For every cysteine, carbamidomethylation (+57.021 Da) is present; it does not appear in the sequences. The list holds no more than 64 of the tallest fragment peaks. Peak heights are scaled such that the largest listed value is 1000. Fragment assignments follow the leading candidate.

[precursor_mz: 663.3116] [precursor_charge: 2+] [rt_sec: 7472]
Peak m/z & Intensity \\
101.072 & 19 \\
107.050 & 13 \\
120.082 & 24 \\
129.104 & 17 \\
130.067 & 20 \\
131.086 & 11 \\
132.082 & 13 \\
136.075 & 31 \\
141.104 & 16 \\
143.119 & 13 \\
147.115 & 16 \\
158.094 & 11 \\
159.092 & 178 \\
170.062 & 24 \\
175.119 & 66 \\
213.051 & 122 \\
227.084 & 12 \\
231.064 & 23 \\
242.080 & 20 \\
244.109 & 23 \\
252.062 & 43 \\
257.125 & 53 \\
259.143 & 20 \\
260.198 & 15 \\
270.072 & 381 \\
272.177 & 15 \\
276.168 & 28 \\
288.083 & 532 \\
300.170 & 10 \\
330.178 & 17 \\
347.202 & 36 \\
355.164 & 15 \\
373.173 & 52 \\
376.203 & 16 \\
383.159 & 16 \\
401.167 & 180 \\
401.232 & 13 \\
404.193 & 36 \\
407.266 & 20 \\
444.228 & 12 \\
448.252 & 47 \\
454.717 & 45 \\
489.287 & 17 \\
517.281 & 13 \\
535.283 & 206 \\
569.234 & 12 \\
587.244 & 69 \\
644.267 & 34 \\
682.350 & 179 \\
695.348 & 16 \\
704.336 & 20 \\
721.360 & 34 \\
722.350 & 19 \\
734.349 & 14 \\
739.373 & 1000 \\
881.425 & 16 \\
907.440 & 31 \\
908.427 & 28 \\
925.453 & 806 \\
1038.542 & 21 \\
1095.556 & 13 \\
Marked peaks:
175.119 → y1 +R
276.168 → y2 +T
347.202 → y3 +A
448.252 → y4 +T
535.283 → y5 +S
682.350 → y6 +F
739.373 → y7 +G
925.453 → y8 +W
1038.542 → y9 +L
1095.556 → y10 +G
231.064 → b2 +[+27.9949]-DS
288.083 → b3 +G
401.167 → b4 +L
587.244 → b5 +W
644.267 → b6 +G
158.094 → y1-NH3
259.143 → y2-NH3
330.178 → y3-NH3
721.360 → y7-H2O
722.350 → y7-NH3
907.440 → y8-H2O
908.427 → y8-NH3
454.717 → y8-NH3^2
213.051 → b2-H2O
270.072 → b3-H2O
383.159 → b4-H2O
569.234 → b5-H2O
373.173 → a4
244.109 → int WG
272.177 → int LW-CO
300.170 → int LW
120.082 → immonium F
159.092 → immonium W
Top candidate: [+27.9949]-DSGLWGFSTATR
P(correct): 85%
Modifications: formylation on the N-terminus | Calculated mass: 1324.6048 Da | Intensity explained: 89% | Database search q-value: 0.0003 | Protein's organism: Saccharomyces cerevisiae | Neutral mass: 1324.609 Da | Order not shown by the fragments: D1-S2

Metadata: Sample from Saccharomyces cerevisiae. The study asks how assembly of respiratory complex IV and ATP synthase (complex V) is coordinated in yeast mitochondria, identifying the protein Mra1 as a brake on complex IV assembly. Mitochondria from wild-type and knockout yeast were analysed by complexome profiling (blue-native gel slices) and by differential label-free proteomics of triplicate mitochondrial preparations. Mitochondria solubilised in digitonin for blue-native PAGE slices, or in Laemmli buffer for SDS-PAGE sections; in-gel tryptic digestion; nano-LC C18 reversed phase; Orbitrap Exploris 480, positive mode, data-dependent HCD MS/MS, label-free. Digestion enzyme: trypsin. Measured on Orbitrap Exploris 480.